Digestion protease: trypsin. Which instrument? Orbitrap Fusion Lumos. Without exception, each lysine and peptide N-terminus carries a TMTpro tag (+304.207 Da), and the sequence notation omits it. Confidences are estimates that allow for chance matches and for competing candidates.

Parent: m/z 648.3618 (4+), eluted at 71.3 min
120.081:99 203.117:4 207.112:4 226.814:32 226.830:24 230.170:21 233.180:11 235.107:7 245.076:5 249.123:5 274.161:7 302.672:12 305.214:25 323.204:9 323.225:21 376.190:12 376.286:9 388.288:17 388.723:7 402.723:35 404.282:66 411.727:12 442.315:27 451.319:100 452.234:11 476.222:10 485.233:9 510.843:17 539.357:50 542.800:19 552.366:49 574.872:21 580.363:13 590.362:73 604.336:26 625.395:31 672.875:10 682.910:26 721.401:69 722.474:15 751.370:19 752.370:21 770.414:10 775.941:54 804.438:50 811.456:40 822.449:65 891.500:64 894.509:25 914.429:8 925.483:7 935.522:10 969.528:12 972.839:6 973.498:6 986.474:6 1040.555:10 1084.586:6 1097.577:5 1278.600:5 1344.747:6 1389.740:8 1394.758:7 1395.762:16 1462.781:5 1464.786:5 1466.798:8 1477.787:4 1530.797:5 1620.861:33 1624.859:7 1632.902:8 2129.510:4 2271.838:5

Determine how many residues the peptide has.
Its length is 15 residues.

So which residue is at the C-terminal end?
Lysine (K).

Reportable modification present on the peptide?
No modification to report.

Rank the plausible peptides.
* VWMTFAGEDTAGHKK, probability 0.99

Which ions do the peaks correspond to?
120.081 immonium F, 245.076 internal ED, 249.123 internal TF, 305.214 tag ion, 376.286 a1, 404.282 b1, 442.315 y2^2+, 451.319 y1, 510.843 y3^2+, 539.357 y4^2+, 574.872 y5^2+, 590.362 b2, 625.395 y6^2+, 682.910 y7^2+, 721.401 b3, 775.941 y9^2+, 804.438 b4-18, 811.456 y10^2+, 822.449 b4, 935.522 y12^2+, 1040.555 b6, 1097.577 b7

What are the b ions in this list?
b1, b2, b3, b4, b6 and b7.

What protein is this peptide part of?
Lipoprotein (Bd0193, Q6MR99), residues 437 to 451.